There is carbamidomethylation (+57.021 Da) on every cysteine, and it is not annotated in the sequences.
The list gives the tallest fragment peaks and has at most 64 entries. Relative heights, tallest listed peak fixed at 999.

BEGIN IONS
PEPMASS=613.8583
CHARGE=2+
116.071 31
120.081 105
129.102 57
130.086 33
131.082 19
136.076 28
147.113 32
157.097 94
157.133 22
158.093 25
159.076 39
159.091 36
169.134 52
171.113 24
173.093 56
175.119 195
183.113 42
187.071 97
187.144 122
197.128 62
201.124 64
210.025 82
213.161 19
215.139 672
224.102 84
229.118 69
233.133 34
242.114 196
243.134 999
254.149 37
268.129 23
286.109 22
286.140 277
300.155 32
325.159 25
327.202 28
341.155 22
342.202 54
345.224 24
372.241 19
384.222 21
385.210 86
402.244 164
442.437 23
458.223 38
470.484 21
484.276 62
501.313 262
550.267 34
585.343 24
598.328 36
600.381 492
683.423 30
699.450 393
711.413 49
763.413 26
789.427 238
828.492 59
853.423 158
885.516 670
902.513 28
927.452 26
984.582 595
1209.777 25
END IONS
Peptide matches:
1) LEVGEVVVGAVR, 99%
Modifications: none
Mass error: -0.8 ppm
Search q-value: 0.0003
Protein: Small ribosomal subunit protein bS1 (rpsA, P46228)
Residues: 194-205
Organism: Synechococcus sp.
Precursor neutral mass: 1225.702 Da
Stretches of unproven order: L1-E2, A10-V11
Ion assignments:
internal VG-CO 129.102
internal VG 157.097
y1-NH3 158.093
internal GE-CO 159.076
internal AV 171.113
y1 175.119
internal GE 187.071
internal EV-CO 201.124
a2 215.139
internal EV 229.118
b2 243.134
internal EVG-H2O 268.129
internal EVG 286.140
internal VVGA 327.202
b3 342.202
y3 345.224
internal VGEV 385.210
y4 402.244
y5 501.313
y6 600.381
y7 699.450
y8 828.492
y9 885.516
y10 984.582

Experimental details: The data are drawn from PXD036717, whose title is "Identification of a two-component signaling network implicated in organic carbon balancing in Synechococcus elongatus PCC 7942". Sample from Synechococcus elongatus PCC 7942 = FACHB-805. Experimental condition: strain: PCC 7942; material: cells; genotype: sucrose export strain (CscB-SPS); extract: streptavidin-enriched biotinylated proteins; comparison: RpaA-APEX2 bait versus parent strain without fusion. Proteins were subjected to digestion with trypsin. Spectra from Q Exactive. The software merged each recognised isotope cluster into one peak at charge 1.